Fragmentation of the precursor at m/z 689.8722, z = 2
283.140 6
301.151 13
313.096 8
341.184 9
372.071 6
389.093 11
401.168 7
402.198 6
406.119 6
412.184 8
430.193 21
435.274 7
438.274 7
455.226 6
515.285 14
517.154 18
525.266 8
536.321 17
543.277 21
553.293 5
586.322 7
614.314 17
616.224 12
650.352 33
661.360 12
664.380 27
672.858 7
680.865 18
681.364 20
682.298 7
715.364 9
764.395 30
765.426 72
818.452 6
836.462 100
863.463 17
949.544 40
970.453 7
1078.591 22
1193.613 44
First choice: GKDELATQTFIR
Chance of being right: 0.99
Close rivals: none close
Modifications: none
Calculated monoisotopic mass: 1377.7252 Da
Explained intensity: 72%
Bonds covered: 9 of 11
Stretches of unproven order: F10-R12
Peaks accounted for: y7 at 836.462, y6 at 765.426, y10 at 1193.613, y8 at 949.544, y5 at 664.380, y9 at 1078.591, b5 at 543.277, b4 at 430.193, p-NH3++ at 681.364, p-H2O++ at 680.865, y4 at 536.321, b6 at 614.314, a5 at 515.285, b3 at 301.151, y11++ at 661.360, b7 at 715.364, b5-H2O at 525.266, b4-H2O at 412.184, y3 at 435.274, a6 at 586.322, b3-H2O at 283.140, a4 at 402.198, y7-H2O at 818.452

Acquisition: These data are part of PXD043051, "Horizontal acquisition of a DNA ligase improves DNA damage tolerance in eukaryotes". The sample was prepared from Adineta vaga. Sample conditions: material: whole animal soluble protein extract. Proteins were proteolysed with trypsin. The measurements were made on timsTOF Pro.